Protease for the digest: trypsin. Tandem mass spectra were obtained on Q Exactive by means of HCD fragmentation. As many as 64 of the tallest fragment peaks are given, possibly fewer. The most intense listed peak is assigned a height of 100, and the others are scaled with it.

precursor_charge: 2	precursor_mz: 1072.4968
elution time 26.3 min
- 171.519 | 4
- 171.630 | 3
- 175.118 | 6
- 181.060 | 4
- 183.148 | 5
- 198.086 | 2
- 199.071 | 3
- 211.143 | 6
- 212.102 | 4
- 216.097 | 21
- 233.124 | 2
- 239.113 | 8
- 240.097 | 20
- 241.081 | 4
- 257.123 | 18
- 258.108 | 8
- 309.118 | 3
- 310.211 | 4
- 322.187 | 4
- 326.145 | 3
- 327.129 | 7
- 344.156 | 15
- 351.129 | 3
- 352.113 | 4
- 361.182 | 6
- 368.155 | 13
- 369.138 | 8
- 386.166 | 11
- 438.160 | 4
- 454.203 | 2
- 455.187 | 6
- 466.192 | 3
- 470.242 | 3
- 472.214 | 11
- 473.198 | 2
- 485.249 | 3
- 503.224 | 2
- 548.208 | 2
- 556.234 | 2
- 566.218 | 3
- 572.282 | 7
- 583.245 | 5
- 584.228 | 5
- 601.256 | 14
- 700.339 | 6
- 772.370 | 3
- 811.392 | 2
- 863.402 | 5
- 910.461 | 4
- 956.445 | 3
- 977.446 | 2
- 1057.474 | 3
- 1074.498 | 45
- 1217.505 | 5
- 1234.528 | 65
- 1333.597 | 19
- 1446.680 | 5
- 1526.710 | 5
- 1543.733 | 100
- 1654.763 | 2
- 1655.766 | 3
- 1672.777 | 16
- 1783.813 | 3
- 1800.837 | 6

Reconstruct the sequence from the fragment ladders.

From precursor m/z 1072.4968 and charge 2+, the neutral mass comes to 2142.979 Da.

y ions, from the C-terminus, starting at water plus a proton (19.018):
y1 175.118: +156.100 = R
y2 322.187: +147.069 = F
y3 485.249: +163.062 = Y
y4 572.282: +87.033 = S
y5 700.339: +128.057 = Q
y6 863.402: +163.063 = Y
y7 977.446: +114.044 = N
y8 1074.498: +97.052 = P
y9 1234.528: +160.030 = C(+57.02)
y10 1333.597: +99.069 = V
y11 1446.680: +113.083 = L/I
y12 1543.733: +97.053 = P
y13 1672.777: +129.044 = E
y14 1800.837: +128.060 = Q
Between the last y ion and the whole peptide (MH+): 343.15 = a gap, not read here

b series read N-terminus first; origin at a proton (1.007):
b2 216.097: +215.090 = a gap consistent with N + T, or Q + S
b3 344.156: +128.059 = Q
b4 472.214: +128.058 = Q
b5 601.256: +129.042 = E
b7 811.392: +210.136 = a gap consistent with L/I + P
b8 910.461: +99.069 = V

These singly charged ions give only part of the sequence: [215.090]QQEPLVC(cam)PNYQSYFR. L is written for L/I.

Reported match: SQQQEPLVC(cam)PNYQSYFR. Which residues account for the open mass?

215.090: SQ, 215.091 by calculation
Whole peptide: calculated 2142.979 Da, measured 2142.979.

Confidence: very high
Matched peaks:
mz,ion
175.118,y_1
183.148,int. PL-CO
198.086,b_2-H2O
199.071,b_2-NH3
211.143,int. PL
212.102,int. PN
216.097,b_2
240.097,int. QE-H2O
257.123,int. QQ
258.108,int. QE
310.211,int. PLV
322.187,y_2
326.145,b_3-H2O
327.129,b_3-NH3
344.156,b_3
368.155,int. QQE-H2O
386.166,int. QQE
454.203,b_4-H2O
455.187,b_4-NH3
470.242,int. PLVC(cam)
472.214,b_4
485.249,y_3
503.224,int. PNYQ
572.282,y_4
583.245,b_5-H2O
584.228,b_5-NH3
601.256,b_5
700.339,y_5
772.370,y_12++
811.392,b_7
863.402,y_6
910.461,b_8
956.445,y_15-NH3++
977.446,y_7
1057.474,y_8-NH3
1074.498,y_8
1217.505,y_9-NH3
1234.528,y_9
1333.597,y_10
1446.680,y_11
1526.710,y_12-NH3
1543.733,y_12
1654.763,y_13-H2O
1655.766,y_13-H2O isotope
1672.777,y_13
1783.813,y_14-NH3
1800.837,y_14